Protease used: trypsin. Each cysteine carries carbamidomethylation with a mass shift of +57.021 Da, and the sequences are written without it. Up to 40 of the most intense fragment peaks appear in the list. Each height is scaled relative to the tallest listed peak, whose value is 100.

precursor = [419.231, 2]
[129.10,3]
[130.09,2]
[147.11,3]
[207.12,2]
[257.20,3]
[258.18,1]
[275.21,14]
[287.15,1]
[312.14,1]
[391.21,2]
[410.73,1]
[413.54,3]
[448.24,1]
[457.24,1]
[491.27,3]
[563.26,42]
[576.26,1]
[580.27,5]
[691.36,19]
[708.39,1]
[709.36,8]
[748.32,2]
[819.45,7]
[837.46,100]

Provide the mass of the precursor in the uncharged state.
First m/z − 1.00728, then × 2: 836.447 Da.

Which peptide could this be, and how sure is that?
SFRGDKK
Estimated probability: 98%
Competing matches: none

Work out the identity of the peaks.
147.11 = y1, 275.21 = y2, 391.21 = b3, 448.24 = b4, 563.26 = b5, 691.36 = b6, 129.10 = y1-H2O, 130.09 = y1-NH3, 257.20 = y2-H2O, 258.18 = y2-NH3, 207.12 = a2, 410.73 = precursor-NH3++, 837.46 = precursor

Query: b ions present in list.
b3, b4, b5 and b6.

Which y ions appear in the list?
y1 and y2.

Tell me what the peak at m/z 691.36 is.
It is b6 at m/z 691.36: the first 6 residues (SFRGDK), charge 1+.